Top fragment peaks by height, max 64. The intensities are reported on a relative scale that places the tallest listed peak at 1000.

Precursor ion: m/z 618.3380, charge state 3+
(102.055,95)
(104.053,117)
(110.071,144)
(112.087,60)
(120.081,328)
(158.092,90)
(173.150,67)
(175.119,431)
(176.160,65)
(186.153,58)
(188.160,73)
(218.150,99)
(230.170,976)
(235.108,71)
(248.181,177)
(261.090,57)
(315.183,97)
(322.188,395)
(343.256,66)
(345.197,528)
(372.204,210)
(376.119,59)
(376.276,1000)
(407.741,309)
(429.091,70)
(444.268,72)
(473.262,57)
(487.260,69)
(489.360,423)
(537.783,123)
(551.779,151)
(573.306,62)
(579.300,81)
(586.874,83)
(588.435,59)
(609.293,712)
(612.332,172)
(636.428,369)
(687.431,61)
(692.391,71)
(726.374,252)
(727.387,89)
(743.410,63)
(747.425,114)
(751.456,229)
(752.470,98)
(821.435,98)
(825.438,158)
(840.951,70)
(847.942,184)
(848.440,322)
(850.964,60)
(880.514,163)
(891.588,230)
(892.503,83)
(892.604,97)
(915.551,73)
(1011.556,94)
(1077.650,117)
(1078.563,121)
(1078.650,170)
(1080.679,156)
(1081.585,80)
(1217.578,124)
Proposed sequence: [TMT6plex]-NRENVMEDFLK[TMT6plex]
Estimated probability: 98%
Mods: a TMT 6/10/11-plex tag on the N-terminus and a TMT 6/10/11-plex tag on K11
Elemental formula: C75[13C]8H135N19[15N]2O24S
Monoisotopic mass: 1851.9919 Da
Explained intensity: 49%
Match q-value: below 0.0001
From protein: 6-phosphofructo-2-kinase/fructose-2,6-bisphosphatase 2 (Pfkfb2, Q9JJH5)
Organism: Rattus norvegicus
Residues whose order the peaks leave open: N1-E3, V5-M6
Fragment matches: 102.055: imm. E | 104.053: imm. M | 112.087: imm. R-NH3 | 120.081: imm. F | 230.170: cleaved tag | 261.090: internal ME | 315.183: b3 2+ | 372.204: b4 2+ | 376.119: internal MED | 376.276: y1 | 487.260: b6 2+ | 489.360: y2 | 551.779: b7 2+ | 609.293: b8 2+ | 612.332: precursor-H2O 3+ | 636.428: y3 | 726.374: b4-NH3 | 751.456: y4 | 825.438: b5-NH3 | 1217.578: b8

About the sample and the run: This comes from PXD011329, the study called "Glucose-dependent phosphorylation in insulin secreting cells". The biological source of the sample is Rattus norvegicus. Recorded for this sample: strain: INS-1E; material: cell lysate; medium: Krebs-Ringer bicarbonate HEPES buffer; multiplexed conditions: high glucose 16.7 mM and low glucose 2.5 mM at 5, 30 and 60 min. Enzyme: trypsin. What were the spectra measured on? LTQ Orbitrap Elite.